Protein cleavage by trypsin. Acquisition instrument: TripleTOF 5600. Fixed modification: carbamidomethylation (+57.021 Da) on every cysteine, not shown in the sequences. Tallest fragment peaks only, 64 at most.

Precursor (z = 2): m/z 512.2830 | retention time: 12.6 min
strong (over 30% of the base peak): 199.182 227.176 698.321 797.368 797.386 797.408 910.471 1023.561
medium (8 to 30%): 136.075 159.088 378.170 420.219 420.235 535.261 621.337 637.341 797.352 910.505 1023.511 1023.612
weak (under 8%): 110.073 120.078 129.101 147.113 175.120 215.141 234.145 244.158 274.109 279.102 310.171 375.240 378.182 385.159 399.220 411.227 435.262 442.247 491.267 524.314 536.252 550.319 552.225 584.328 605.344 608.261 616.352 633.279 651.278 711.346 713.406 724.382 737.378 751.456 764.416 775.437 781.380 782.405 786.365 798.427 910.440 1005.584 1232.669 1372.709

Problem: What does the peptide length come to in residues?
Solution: 8 residues in total.

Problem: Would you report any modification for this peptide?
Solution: Negative.

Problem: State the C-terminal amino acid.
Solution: Residue: lysine (K).

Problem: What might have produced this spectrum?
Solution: ILVYDWSK (confident)

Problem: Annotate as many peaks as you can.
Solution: 136.075 (imm Y); 147.113 (y1); 199.182 (a2); 227.176 (b2); 234.145 (y2); 378.170 (int VYD); 420.219 (y3); 535.261 (y4); 698.321 (y5); 797.386 (y6); 910.471 (y7); 1023.561 (parent)

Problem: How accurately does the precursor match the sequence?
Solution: theoretical_mz=512.2791; error=+7.6 ppm.

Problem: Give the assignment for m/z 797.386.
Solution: m/z: 797.386 | Ion: y6 | Description: the last 6 residues (VYDWSK), charge 1+

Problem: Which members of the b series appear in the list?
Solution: b2.